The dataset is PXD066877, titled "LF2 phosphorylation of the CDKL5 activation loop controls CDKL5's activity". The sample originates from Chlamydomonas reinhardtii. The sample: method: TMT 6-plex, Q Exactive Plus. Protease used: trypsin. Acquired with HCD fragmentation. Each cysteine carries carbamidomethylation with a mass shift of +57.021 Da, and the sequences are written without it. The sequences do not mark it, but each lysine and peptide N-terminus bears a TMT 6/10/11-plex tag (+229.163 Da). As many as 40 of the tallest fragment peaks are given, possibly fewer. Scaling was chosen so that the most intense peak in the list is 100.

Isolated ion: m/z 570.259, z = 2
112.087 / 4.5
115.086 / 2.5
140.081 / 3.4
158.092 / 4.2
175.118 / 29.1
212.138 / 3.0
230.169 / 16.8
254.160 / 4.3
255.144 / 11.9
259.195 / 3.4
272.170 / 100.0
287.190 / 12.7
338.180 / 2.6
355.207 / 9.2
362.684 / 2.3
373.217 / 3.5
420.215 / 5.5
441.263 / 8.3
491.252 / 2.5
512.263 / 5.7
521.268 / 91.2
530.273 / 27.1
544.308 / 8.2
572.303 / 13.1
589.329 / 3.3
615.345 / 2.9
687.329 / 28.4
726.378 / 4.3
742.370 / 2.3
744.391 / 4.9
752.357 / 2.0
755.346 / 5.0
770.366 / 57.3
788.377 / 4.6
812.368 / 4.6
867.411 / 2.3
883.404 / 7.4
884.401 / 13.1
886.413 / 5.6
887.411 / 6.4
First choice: GPGMDT[Phospho]PR
Match probability: 0.99
Other contenders: none close
Modified residues: phosphorylation on T6; Formula: C41[13C]4H76N12[15N]O17PS; Theoretical neutral mass: 1138.5045 Da; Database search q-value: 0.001; Order taken from the database: P2-G3
Explained peaks:
- imm(R-NH3), 112.087
- y_1-NH3, 158.092
- y_1, 175.118
- intact tag, 230.169
- y_2-H2O, 254.160
- y_2-NH3, 255.144
- a_1, 259.195
- y_2, 272.170
- b_1, 287.190
- y_3-H3PO4, 355.207
- b_3, 441.263
- p-H3PO4++, 521.268
- a_4, 544.308
- b_4, 572.303
- b_5, 687.329
- y_7-H3PO4, 755.346
- b_6-H3PO4, 770.366
- b_7-H3PO4, 867.411